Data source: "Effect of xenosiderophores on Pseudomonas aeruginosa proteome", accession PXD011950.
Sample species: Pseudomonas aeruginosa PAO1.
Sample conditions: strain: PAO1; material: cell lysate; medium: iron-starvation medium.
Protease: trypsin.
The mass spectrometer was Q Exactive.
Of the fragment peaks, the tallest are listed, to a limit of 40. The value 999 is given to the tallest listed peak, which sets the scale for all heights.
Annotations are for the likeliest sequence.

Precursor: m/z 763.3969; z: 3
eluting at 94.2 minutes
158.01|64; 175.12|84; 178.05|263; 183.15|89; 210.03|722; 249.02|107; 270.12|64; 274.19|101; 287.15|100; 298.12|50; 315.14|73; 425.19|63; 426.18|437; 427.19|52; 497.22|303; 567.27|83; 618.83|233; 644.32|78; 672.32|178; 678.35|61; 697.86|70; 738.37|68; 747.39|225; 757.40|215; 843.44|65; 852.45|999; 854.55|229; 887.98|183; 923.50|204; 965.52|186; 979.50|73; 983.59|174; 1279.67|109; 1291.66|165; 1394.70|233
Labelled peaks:
175.12,y1+ +R
274.19,y2+ +V
965.52,y9+
1279.67,y12+ +GEK
1394.70,y13+ +N[Deamidated]
697.86,y13++
747.39,y14++ +V
852.45,y16++ +PI
887.98,y17++ +A
923.50,y18++ +A
315.14,b2+ +QW
738.37,y14-H2O++
843.44,y16-H2O++
298.12,b2-NH3+
425.19,b3-H2O+
426.18,b3-NH3+
497.22,b4-NH3+
567.27,b5-H2O+
287.15,a2+
757.40,p-H2O+++
Possible sequences: {"QWQAAPIVN[Deamidated]GEKLSGPAHEVR": "very strong, 98%"}
Elemental formula: C101H158N30O31
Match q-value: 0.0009
Organism: Pseudomonas aeruginosa
Observed mass: 2287.169 Da